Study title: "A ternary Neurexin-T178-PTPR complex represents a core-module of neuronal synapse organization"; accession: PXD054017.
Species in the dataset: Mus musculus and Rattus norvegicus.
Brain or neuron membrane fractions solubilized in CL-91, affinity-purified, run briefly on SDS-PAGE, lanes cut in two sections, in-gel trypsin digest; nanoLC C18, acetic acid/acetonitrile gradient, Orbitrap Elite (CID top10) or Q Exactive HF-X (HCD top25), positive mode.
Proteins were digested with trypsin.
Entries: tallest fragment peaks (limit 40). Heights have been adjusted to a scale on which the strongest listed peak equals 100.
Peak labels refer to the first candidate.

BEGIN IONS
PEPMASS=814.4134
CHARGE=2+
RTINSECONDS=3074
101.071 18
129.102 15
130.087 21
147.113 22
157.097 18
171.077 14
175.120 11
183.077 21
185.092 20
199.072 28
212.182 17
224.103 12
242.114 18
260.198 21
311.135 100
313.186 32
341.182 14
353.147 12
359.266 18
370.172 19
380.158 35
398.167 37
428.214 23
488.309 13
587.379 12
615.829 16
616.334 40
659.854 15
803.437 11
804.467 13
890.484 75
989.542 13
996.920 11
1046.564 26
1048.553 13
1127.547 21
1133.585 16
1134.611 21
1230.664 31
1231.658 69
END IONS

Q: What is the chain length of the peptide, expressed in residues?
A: It contains 16 residues.

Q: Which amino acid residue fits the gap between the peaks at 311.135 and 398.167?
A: The step is 87.032; serine (S) has residue mass 87.032 and matches it.

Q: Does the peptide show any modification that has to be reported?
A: Yes (cyclisation to pyroglutamate on the N-terminus).

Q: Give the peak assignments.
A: 147.11: y1 +K; 260.20: y2 +L; 359.27: y3 +V; 488.31: y4 +E; 587.38: y5 +V; 890.48: y8 +SSE; 989.54: y9 +V; 1046.56: y10 +G; 1230.66: y12 +PS; 615.83: y12²⁺; 183.08: b2 +(pyro)-QA; 311.14: b3 +Q; 398.17: b4 +S; 129.10: y1-H2O; 130.09: y1-NH3; 380.16: b4-H2O; 370.17: a4; 157.10: internal GV; 185.09: internal SP; 224.10: internal PSG-H2O; 242.11: internal PSG; 341.18: internal PSGV; 428.21: internal PSGVS; 101.07: imm(Q)

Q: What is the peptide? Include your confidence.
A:
- (pyro)-QAQSPSGVSSEVEVLK (confidence 0.99)

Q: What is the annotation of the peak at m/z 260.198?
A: That's y2 at m/z 260.198, in other words the last 2 residues (LK), charge 1+.

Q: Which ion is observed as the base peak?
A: Peak at m/z 311.135, assigned b3: the first 3 residues (QAQ), charge 1+.